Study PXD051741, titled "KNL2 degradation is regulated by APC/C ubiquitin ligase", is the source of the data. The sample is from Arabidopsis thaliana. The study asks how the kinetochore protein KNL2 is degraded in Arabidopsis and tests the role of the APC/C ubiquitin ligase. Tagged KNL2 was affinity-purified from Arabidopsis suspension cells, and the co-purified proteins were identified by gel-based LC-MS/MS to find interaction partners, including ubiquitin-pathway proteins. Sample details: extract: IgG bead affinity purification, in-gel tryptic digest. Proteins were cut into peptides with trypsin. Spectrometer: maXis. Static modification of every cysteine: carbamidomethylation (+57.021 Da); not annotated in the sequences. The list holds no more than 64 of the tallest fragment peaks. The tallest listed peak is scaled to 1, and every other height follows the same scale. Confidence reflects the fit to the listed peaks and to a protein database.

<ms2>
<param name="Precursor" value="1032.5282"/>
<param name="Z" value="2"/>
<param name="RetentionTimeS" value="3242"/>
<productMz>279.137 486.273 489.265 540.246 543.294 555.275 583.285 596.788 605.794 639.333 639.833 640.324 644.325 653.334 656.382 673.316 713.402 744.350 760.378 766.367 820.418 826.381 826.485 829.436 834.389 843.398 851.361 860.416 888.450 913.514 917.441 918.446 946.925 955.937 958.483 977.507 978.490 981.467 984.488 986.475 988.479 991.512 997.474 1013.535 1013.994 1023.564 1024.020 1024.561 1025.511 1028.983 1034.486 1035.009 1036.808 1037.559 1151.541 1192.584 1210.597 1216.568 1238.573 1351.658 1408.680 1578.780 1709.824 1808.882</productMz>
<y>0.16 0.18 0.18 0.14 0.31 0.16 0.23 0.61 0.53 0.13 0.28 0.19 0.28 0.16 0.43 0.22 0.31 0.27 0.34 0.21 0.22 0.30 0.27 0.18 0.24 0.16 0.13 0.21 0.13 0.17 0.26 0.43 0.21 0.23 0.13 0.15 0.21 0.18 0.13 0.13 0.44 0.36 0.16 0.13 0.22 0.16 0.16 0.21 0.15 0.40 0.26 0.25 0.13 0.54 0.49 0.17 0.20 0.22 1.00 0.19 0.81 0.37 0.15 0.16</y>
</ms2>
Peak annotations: y7 860.416 | y8 +G 917.441 | y9 +A 988.479 | y10 +Y 1151.541 | y11 +S 1238.573 | y12 +I 1351.658 | y13 +G 1408.680 | y15 +GL 1578.780 | y16 +M 1709.824 | b5 486.273 | b6 +G 543.294 | b7 +L 656.382 | b8 +G 713.402 | b9 +I 826.485 | b10 +S 913.514 | y7-NH3 843.398 | precursor-NH3++ 1024.020
Sequence: IGAIMGLGISYAGSQNDQIR 99%
Mods: none; Elemental formula: C88H146N26O29S; Precursor error: -2.5 ppm; Bond coverage: 10 of 19; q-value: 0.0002; Neutral mass: 2063.042 Da; Order not fixed by the main ion series: I1-I4, S14-R20